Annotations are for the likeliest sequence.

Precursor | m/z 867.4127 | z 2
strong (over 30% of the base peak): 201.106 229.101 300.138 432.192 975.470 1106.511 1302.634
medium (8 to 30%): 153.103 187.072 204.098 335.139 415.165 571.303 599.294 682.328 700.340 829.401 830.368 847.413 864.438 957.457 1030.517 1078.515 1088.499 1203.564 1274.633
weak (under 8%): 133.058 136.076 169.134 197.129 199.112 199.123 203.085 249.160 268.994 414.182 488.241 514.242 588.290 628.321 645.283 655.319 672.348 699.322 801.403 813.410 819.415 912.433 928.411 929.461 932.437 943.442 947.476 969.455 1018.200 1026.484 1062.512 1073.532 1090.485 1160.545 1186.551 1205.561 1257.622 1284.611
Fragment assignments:
204.098  y2 +AN
335.139  y3 +M
432.192  y4 +P
599.294  b6
700.340  b7 +T
847.413  b8 +F
975.470  b9 +Q
488.241  b9(2+)
1106.511  b10 +M
1203.564  b11 +P
1302.634  b12 +V
187.072  y2-17
414.182  y4-18
415.165  y4-17
682.328  b7-18
829.401  b8-18
957.457  b9-18
1088.499  b10-18
1284.611  b12-18
249.160  a2
571.303  a6
672.348  a7
819.415  a8
947.476  a9
1078.515  a10
1274.633  a12
169.134  int PV-28
197.129  int PV
201.106  int MP-28
203.085  int MA
229.101  int MP
300.138  int PMA
514.242  int HTFQ
136.076  immonium Y
Top hit: YLGGAHTFQMPVPMAN (0.99)
Elemental formula: C78H116N20O21S2 | Mass error: +2.5 ppm | Share of listed intensity explained: 85% | Measured neutral mass: 1732.811 Da

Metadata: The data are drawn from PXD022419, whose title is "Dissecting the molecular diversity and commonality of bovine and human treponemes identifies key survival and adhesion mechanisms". Experimental condition: organism: Treponema phagedenis; material: cell pellet. Protein cleavage by trypsin. MS instrument: Q Exactive.